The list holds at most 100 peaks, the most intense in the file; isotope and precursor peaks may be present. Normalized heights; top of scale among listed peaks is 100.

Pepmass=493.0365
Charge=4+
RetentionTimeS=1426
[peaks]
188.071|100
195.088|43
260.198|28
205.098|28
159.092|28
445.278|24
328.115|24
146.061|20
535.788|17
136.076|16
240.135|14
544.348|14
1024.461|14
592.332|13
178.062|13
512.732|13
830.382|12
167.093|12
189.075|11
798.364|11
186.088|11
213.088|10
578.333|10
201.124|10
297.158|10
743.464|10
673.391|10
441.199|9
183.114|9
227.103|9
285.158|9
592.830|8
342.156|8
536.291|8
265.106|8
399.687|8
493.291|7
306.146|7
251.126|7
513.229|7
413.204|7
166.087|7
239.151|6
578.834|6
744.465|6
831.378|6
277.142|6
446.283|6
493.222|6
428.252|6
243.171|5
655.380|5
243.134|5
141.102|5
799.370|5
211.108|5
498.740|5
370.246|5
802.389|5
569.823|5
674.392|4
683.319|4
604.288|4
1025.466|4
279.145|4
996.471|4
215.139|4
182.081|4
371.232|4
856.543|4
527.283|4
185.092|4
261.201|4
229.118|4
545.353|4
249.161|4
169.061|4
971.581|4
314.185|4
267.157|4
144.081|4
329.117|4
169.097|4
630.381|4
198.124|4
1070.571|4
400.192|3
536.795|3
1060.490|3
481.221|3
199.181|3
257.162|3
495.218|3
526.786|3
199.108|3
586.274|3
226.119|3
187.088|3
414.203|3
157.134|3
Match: KKMNKLPDDIIEVGQKL
Estimated probability: 0.99
Calculated monoisotopic mass: 1968.1078 Da | Explained intensity: 23% | Bond coverage: 8 of 16 | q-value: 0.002 | Source protein: LysM domain-containing protein (NITMOv2_2298, A0A0K2GCW8) | Protein positions: 197-213 | Taxon: Nitrospira moscoviensis | Order not fixed by the main ion series: K1-K5, P7-D9, G14-Q15, K16-L17
Fragment matches:
243.13 b4-NH3++
243.17 y2-NH3+
260.20 y2+
261.20 y2+ iso1
370.25 y3-H2O+
371.23 y3-NH3+
428.25 y4-NH3+
445.28 y4+
446.28 y4+ iso1
526.79 b9-H2O++
527.28 b9-H2O++ iso1
535.79 b9++
536.29 b9++ iso1
536.80 b9++ iso2
544.35 y5+
545.35 y5+ iso1
592.33 b10++
592.83 b10++ iso1
630.38 b5+
655.38 y6-H2O+
673.39 y6+
674.39 y6+ iso1
743.46 b6+
744.47 b6+ iso1
1070.57 b9+

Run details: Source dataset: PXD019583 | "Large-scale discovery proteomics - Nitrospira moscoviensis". The sample is from Nitrospira moscoviensis. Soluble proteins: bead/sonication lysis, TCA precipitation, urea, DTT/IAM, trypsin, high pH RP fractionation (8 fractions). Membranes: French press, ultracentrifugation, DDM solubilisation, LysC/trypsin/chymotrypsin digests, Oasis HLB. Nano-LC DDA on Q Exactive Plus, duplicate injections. The proteins had been digested by chymotrypsin.